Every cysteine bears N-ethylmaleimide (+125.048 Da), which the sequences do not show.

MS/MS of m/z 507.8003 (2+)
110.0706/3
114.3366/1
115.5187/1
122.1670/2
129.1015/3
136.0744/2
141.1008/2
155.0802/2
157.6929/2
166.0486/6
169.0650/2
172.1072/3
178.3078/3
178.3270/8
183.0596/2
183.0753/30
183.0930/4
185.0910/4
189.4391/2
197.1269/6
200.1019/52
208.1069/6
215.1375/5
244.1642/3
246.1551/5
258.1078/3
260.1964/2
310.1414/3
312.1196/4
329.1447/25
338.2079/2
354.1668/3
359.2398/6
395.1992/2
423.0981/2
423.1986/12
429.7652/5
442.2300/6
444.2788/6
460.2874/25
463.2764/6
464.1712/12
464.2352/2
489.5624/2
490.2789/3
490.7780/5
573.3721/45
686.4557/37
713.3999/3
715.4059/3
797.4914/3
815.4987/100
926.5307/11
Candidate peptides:
1. AQEILTIRA	99%
Error: -0.9 ppm
Matched intensity: 75%
Bond coverage: 7 of 8
Order not fixed by the main ion series: A1-Q2
Peak annotations: 172.1072 (a2+); 183.0753 (b2-NH3+); 197.1269 (internal-LT-H2O); 200.1019 (b2+); 215.1375 (internal-LT); 246.1551 (y2+); 258.1078 (internal-QE); 312.1196 (b3-NH3+); 329.1447 (b3+); 359.2398 (y3+); 442.2300 (b4+); 460.2874 (y4+); 463.2764 (b8++); 573.3721 (y5+); 686.4557 (y6+); 797.4914 (y7-H2O+); 815.4987 (y7+); 926.5307 (y8-NH3+)

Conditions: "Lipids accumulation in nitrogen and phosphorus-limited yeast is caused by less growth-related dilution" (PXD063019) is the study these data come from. The study's record names Yarrowia lipolytica and Rhodotorula toruloides. Experimental condition: strain: IFO0880; material: cells; method: label-free data-dependent acquisition, Orbitrap Fusion Lumos. Proteins were digested with trypsin. Precursors were fragmented using HCD.